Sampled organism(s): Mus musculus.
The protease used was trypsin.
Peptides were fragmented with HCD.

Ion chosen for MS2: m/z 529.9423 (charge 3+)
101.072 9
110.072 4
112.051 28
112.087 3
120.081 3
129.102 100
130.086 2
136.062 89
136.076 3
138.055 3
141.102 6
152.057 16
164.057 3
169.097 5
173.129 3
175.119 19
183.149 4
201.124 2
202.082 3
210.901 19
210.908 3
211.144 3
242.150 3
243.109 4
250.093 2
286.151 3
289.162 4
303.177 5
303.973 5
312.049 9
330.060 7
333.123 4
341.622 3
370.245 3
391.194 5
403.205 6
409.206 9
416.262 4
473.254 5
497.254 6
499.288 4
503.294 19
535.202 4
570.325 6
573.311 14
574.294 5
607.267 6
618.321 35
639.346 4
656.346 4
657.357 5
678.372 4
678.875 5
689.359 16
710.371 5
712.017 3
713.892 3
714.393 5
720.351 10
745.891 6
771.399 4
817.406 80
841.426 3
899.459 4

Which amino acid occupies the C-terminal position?
R = arginine.

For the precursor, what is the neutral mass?
Evaluating 3 × (m/z − 1.00728) gives 1586.805 Da.

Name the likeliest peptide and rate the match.
KLQEASNQADSLQR
Estimated confidence: secure

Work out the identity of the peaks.
y1+ at 175.119, y2+ at 303.177, y3+ at 416.262, y4+ at 503.294, y5+ at 618.321, y6+ at 689.359, b3+ at 370.245, b4+ at 499.288, b5+ at 570.325, b6+ at 657.357, b7+ at 771.399, b8+ at 899.459, y2-NH3+ at 286.151, b6-H2O+ at 639.346, imm. Q at 101.072, imm. R-NH3 at 112.087

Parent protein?
Ciliary rootlet coiled-coil protein 2 (Crocc2, F6XLV1), residues 1280 to 1293.

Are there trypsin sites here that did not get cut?
1 missed: after K1.

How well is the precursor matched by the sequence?
Since the calculated m/z is 529.9410, the error works out to +2.4 ppm.